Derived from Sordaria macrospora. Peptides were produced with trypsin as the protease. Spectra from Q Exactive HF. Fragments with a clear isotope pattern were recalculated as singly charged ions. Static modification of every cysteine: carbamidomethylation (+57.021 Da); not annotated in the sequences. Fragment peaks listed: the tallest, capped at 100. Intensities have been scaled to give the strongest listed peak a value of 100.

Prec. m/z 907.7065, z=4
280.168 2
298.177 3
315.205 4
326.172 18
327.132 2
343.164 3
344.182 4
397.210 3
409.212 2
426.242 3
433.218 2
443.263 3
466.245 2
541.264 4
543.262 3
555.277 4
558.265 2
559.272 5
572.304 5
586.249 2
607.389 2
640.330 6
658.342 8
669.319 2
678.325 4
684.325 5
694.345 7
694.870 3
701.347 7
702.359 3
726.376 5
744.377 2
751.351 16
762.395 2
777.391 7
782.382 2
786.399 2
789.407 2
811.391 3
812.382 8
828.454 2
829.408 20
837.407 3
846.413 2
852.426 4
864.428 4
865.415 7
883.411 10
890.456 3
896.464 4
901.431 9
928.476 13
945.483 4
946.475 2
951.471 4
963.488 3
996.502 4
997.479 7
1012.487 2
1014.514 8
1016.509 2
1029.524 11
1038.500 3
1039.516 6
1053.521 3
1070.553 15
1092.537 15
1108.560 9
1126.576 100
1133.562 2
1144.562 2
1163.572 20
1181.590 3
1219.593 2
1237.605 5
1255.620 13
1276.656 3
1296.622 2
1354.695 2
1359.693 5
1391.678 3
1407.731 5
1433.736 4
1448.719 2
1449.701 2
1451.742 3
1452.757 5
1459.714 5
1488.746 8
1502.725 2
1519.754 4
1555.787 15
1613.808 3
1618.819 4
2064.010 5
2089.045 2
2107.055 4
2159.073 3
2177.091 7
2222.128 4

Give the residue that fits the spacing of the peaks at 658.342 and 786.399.
The gap is 128.057, which matches glutamine (Q), residue mass 128.059.

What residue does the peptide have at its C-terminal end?
Lysine, K.

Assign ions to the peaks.
315.205 (y3 +APK) | 443.263 (y4 +Q) | 572.304 (y5 +E) | 701.347 (y6 +E) | 829.408 (y7 +Q) | 928.476 (y8 +V) | 1029.524 (y9 +T) | 1126.576 (y10 +P) | 1255.620 (y11 +E) | 1354.695 (y12 +V) | 1451.742 (y13 +P) | 726.376 (y13^2) | 1108.560 (y21^2) | 344.182 (b3 +TLE) | 559.272 (b5 +SQ) | 658.342 (b6 +V) | 786.399 (b7 +Q) | 901.431 (b8 +D) | 1014.514 (b9 +I) | 846.413 (b16^2) | 1053.521 (b20^2) | 2177.091 (b21 +A) | 298.177 (y3-NH3) | 555.277 (y5-NH3) | 684.325 (y6-NH3) | 811.391 (y7-H2O) | 812.382 (y7-NH3) | 1012.487 (y9-NH3) | 1237.605 (y11-H2O) | 1433.736 (y13-H2O) | 326.172 (b3-H2O) | 541.264 (b5-H2O) | 640.330 (b6-H2O) | 883.411 (b8-H2O) | 996.502 (b9-H2O) | 997.479 (b9-NH3) | 837.407 (b16-H2O^2) | 2159.073 (b21-H2O) | 1519.754 (b29-H2O^2) | 343.164 (int. VQD) | 397.210 (int. VEAP) | 1452.757 (y13 13C)

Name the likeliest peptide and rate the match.
#1 TLESQVQDIPDVSAHAVSVEAPVEPTVQEEQAPK [0.99]

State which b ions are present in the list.
b3, b5, b6, b7, b8, b9, b16, b20 and b21.

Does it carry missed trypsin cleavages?
There are none.